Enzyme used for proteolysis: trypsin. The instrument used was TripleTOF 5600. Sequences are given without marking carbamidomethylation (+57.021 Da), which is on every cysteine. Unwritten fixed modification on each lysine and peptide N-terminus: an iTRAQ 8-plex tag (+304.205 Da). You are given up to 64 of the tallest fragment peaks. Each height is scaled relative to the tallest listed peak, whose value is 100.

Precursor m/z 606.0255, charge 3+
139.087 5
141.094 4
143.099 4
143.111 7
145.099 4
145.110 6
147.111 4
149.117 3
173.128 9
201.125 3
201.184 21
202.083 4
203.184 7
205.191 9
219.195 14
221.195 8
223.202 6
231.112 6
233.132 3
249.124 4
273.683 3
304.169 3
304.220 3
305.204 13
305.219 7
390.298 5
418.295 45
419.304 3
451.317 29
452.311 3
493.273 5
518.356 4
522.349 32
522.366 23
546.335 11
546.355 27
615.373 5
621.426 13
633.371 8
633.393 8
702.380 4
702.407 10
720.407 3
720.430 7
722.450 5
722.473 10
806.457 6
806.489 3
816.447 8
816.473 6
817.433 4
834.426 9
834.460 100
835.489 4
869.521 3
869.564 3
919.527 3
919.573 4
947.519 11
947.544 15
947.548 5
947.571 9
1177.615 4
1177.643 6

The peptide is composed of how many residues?
The peptide has 11 residues.

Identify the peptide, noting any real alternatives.
1. LQSSNIFTVAK, 99%

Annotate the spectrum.
173.128 internal-TV-28
201.125 internal-TV
202.083 internal-SN
231.112 internal-FT-18
249.124 internal-FT
390.298 a1
418.295 b1
451.317 y1
518.356 a2
522.349 y2
546.355 b2
615.373 b3-18
621.426 y3
633.393 b3
702.407 b4-18
720.430 b4
722.473 y4
816.447 b5-18
817.433 b5-17
834.460 b5
947.548 b6
1177.643 b8-18

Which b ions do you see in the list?
b1, b2, b3, b4, b5 and b6.

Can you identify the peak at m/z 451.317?
m/z 451.317 is due to y1, that is, the last residue (K), charge 1+.

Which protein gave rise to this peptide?
AP complex subunit beta (AP1B1, A0ABI7ZF95), residues 877 to 887.

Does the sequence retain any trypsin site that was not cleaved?
No.